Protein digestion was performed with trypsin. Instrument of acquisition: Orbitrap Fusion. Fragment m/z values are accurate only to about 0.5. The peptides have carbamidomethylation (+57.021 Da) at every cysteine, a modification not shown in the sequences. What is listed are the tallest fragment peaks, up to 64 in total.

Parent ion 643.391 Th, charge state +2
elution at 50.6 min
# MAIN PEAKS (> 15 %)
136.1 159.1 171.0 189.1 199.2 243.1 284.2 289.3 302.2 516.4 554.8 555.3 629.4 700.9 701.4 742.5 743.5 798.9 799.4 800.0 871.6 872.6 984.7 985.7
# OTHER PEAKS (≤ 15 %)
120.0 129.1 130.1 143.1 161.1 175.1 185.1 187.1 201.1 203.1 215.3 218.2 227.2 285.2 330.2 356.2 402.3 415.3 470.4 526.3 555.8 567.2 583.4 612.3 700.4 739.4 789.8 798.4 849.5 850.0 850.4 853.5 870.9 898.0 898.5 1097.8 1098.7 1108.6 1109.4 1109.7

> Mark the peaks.
218.2 (y_2) | 289.3 (y_3) | 402.3 (y_4) | 516.4 (y_5) | 629.4 (y_6) | 742.5 (y_7) | 871.6 (y_8) | 984.7 (y_9) | 1097.8 (y_10) | 189.1 (b_2) | 302.2 (b_3) | 415.3 (b_4) | 129.1 (y_1-H2O) | 130.1 (y_1-NH3) | 171.0 (b_2-H2O) | 284.2 (b_3-H2O) | 526.3 (b_5-H2O) | 161.1 (a_2) | 743.5 (y_7 iso1) | 872.6 (y_8 iso1) | 985.7 (y_9 iso1) | 1098.7 (y_10 iso1)

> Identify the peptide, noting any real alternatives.
1. TSLLEIINLAAK | 99%

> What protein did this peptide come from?
Histidine kinase (Nmar_0656, A9A3C3), residues 282 to 293.

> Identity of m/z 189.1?
The peak at m/z 189.1 is the ion b_2, which here means the first 2 residues (TS), charge 1+.

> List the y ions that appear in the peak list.
y2, y3, y4, y5, y6, y7, y8, y9 and y10.